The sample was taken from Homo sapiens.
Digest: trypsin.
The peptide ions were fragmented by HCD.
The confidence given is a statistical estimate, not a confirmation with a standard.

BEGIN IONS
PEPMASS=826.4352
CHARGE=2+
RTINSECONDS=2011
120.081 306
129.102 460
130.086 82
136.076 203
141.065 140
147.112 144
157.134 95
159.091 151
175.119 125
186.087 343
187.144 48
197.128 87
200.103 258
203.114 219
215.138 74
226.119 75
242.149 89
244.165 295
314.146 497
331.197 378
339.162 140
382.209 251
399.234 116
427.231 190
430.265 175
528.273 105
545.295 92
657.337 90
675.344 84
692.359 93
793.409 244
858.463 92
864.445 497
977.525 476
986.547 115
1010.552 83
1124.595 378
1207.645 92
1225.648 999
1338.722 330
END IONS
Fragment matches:
| m/z | ion |
|---|---|
| 147.112 | y1 |
| 244.165 | y2 |
| 331.197 | y3 |
| 430.265 | y4 |
| 545.295 | y5 |
| 692.359 | y6 |
| 793.409 | y7 |
| 864.445 | y8 |
| 977.525 | y9 |
| 1124.595 | y10 |
| 1225.648 | y11 |
| 1338.722 | y12 |
| 186.087 | b3 |
| 314.146 | b4 |
| 427.231 | b5 |
| 528.273 | b6 |
| 675.344 | b7 |
| 129.102 | y1-H2O |
| 130.086 | y1-NH3 |
| 1207.645 | y11-H2O |
| 657.337 | b7-H2O |
| 399.234 | a5 |
| 187.144 | internal IT-CO |
| 197.128 | internal IT-H2O |
| 200.103 | internal AQ |
| 215.138 | internal IT |
| 242.149 | internal QI |
| 120.081 | imm F |
Matches: {"GGAQITFLATFDVSPK": "99%"}
Modifications: none; Molecular formula: C76H118N18O23; Precursor mass error: -3.6 ppm; Cleavages seen: 13 of 15; Taxon: Homo sapiens; Precursor neutral mass: 1650.856 Da